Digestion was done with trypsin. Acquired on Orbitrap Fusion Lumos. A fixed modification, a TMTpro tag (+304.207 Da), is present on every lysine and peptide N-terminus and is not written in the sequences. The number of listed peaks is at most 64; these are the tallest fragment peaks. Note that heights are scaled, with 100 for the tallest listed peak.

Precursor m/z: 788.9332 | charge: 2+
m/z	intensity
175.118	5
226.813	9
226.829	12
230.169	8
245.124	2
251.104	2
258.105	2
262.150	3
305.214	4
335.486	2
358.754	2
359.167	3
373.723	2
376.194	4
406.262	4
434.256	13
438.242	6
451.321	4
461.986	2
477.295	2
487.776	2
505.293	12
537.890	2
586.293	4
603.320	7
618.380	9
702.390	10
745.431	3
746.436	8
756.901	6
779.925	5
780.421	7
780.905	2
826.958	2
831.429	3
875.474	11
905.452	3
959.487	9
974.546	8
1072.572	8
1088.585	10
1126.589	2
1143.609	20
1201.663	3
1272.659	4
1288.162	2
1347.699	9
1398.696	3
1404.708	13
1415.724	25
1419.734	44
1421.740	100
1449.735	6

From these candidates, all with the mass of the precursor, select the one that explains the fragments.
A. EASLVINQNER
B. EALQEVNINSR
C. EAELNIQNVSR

Best fit: B

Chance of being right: 99%
Matched peaks: 175.118 [y(1)], 245.124 [y(2)-NH3], 262.150 [y(2)], 305.214 [tag ion], 359.167 [y(3)-NH3], 376.194 [y(3)], 406.262 [a(1)], 434.256 [b(1)], 477.295 [a(2)], 505.293 [b(2)], 586.293 [y(5)-NH3], 603.320 [y(5)], 618.380 [b(3)], 702.390 [y(6)], 746.436 [b(4)], 779.925 [prec-H2O++], 780.421 [prec-NH3++], 831.429 [y(7)], 875.474 [b(5)], 959.487 [y(8)], 974.546 [b(6)], 1072.572 [y(9)], 1088.585 [b(7)], 1126.589 [y(10)-NH3], 1143.609 [y(10)], 1201.663 [b(8)]